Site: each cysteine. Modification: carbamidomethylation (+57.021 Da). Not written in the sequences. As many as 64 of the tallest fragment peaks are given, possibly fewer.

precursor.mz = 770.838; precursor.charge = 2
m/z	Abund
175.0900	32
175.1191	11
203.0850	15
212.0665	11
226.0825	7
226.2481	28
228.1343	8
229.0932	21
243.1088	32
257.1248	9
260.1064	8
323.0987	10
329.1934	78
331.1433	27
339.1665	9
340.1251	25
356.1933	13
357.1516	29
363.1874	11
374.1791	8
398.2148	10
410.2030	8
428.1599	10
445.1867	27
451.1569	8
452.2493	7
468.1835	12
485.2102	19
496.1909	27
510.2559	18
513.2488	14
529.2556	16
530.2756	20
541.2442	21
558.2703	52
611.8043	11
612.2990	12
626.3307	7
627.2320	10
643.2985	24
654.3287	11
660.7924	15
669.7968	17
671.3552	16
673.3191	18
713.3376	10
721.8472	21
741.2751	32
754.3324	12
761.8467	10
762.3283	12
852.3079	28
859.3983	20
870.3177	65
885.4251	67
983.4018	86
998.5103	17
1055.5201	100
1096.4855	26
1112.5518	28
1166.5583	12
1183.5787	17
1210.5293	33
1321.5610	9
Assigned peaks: 175.1191 = y1+ +R, 329.1934 = y3+ +PG, 496.1909 = y4+ +S[Phospho], 627.2320 = y5+ +M, 741.2751 = y6+ +N, 870.3177 = y7+ +E, 983.4018 = y8+ +I, 1096.4855 = y9+ +L, 1210.5293 = y10+ +N, 669.7968 = y11++ +Q, 203.0850 = b2+ +AM, 331.1433 = b3+ +Q, 445.1867 = b4+ +N, 558.2703 = b5+ +L, 671.3552 = b6+ +I, 398.2148 = y4-H3PO4+, 529.2556 = y5-H3PO4+, 643.2985 = y6-H3PO4+, 852.3079 = y7-H2O+, 885.4251 = y8-H3PO4+, 998.5103 = y9-H3PO4+, 1112.5518 = y10-H3PO4+, 1321.5610 = y11-NH3+, 660.7924 = y11-H2O++, 428.1599 = b4-NH3+, 541.2442 = b5-NH3+, 654.3287 = b6-NH3+, 175.0900 = a2+, 530.2756 = a5+, 721.8472 = p-H3PO4++, 762.3283 = p-NH3++, 228.1343 = int. NL, 243.1088 = int. QN, 260.1064 = int. MQ, 356.1933 = int. QNL
Proposed peptides:
* AMQNLIENMS[Phospho]PGR (very strong, 99%)
Theoretical neutral mass: 1539.6575 Da | Bond coverage: 10 of 12 | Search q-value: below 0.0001 | Measured neutral mass: 1539.661 Da
Another precursor seems to contribute: NNQQPVWYFTDK (2+), giving 229.0932 = b2+, 357.1516 = b3+, 363.1874 = y3+, 485.2102 = b4+, 510.2559 = y4+, 673.3191 = y5+, 859.3983 = y6+, 1055.5201 = y8+, 1183.5787 = y9+

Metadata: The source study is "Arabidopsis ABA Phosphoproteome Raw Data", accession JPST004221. Biological source: Arabidopsis thaliana. Digestion enzyme: trypsin. Mass spectrometer Q Exactive, fragmentation HCD.